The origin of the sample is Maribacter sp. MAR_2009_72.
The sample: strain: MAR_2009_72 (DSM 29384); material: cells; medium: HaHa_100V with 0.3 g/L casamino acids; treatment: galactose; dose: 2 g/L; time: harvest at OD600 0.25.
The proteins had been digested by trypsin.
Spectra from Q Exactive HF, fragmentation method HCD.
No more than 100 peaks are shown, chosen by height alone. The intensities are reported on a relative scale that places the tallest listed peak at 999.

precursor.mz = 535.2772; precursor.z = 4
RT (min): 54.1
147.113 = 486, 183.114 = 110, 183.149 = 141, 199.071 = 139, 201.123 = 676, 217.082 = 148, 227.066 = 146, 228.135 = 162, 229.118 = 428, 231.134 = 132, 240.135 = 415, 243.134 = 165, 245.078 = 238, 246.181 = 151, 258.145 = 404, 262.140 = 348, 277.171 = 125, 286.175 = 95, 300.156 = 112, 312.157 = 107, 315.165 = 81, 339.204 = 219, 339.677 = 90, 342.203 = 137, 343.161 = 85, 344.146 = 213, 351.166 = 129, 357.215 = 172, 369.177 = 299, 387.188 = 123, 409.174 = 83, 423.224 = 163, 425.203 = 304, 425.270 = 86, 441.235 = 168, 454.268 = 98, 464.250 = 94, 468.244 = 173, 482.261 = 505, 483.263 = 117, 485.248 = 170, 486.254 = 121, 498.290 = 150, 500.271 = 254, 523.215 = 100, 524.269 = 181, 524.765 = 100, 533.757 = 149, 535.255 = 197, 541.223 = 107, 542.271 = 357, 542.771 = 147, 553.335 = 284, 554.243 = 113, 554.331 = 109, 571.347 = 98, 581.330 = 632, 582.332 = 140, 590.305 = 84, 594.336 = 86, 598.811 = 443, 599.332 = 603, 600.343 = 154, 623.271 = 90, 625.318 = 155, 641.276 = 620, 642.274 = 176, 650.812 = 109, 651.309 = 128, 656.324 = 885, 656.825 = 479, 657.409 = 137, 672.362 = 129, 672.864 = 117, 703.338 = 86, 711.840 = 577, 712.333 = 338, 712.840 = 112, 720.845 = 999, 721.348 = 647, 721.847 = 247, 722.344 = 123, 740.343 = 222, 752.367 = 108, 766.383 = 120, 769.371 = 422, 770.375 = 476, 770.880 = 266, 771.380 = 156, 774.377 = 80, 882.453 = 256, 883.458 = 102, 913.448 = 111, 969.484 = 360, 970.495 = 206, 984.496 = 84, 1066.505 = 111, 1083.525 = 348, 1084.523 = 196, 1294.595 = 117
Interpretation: EKELVVEDLNSLKSEYDK
Assignment confidence: secure
Other candidates: none found
Mods: none | Precursor error: +0.3 ppm | Explained intensity: 71% | Bonds covered: 16 of 17 | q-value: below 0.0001 | Order not shown by the fragments: E1-K2
Peak annotations: 720.845: y12²⁺, 656.324: y11²⁺, 201.123: internal-SL, 721.348: y12²⁺ isotope, 581.330: b5-H2O, 641.276: y5, 711.840: y12-H2O²⁺, 482.261: b4-H2O, 147.113: y1, 656.825: y11²⁺ isotope, 770.375: y13²⁺, 598.811: y10²⁺, 229.118: internal-VE, 769.371: y6, 240.135: b2-H2O, 258.145: b2, 969.484: y8, 542.271: y9²⁺, 1083.525: y9, 262.140: y2, 712.333: y12-NH3²⁺, 425.203: y3, 369.177: b3-H2O, 770.880: y13²⁺ isotope, 882.453: y7, 500.271: b4, 721.847: y12²⁺ 2nd isotope, 245.078: internal-ED, 344.146: internal-VED, 970.495: y8 isotope, 1084.523: y9 isotope, 642.274: y5 isotope, 485.248: y8²⁺, 243.134: internal-EL, 228.135: internal-LN, 771.380: y13²⁺ 2nd isotope, 217.082: internal-SE, 542.771: y9²⁺ isotope, 227.066: internal-ED-H2O, 582.332: b5-H2O isotope, 199.071: internal-SE-H2O, 342.203: internal-ELV, 387.188: b3, 722.344: y12²⁺ 3rd isotope, 483.263: b4-H2O isotope, 554.243: y4, 712.840: y12-NH3²⁺ isotope, 1066.505: y9-NH3, 183.114: internal-SL-H2O, 883.458: y7 isotope, 623.271: y5-H2O, 343.161: internal-DLN, 315.165: internal-LNS